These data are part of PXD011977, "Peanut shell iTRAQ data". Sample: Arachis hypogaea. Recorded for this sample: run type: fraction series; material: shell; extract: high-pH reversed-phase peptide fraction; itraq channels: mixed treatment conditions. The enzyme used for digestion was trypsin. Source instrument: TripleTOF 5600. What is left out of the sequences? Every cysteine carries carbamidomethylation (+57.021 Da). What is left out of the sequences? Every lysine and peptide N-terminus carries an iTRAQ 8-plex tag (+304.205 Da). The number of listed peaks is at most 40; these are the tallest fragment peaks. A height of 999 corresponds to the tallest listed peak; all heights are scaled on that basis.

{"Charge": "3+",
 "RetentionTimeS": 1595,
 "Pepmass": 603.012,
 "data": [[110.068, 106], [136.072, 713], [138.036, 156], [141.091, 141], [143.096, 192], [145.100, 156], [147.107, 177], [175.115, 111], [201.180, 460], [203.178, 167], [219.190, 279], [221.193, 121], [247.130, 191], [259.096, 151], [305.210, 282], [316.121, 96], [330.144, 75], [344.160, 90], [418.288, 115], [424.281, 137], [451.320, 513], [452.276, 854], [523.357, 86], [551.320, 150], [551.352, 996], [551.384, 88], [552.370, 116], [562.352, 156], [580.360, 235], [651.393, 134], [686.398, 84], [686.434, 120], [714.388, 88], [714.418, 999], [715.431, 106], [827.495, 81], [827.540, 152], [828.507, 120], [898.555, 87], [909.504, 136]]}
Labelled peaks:
  451.320 y1
  580.360 y2
  651.393 y3
  909.504 y6
  452.276 b1
  551.352 b2
  714.418 b3
  827.495 b4
  562.352 y2-18
  424.281 a1
  523.357 a2
  330.144 internal ASGN
Candidate peptides:
1) FVYLASGNAEK [99%]
Mods: only the fixed ones
Elemental formula: C69[13C]14H131N19[15N]2O23
Bond coverage: 8 of 10
Order not fixed by the main ion series: S6-N8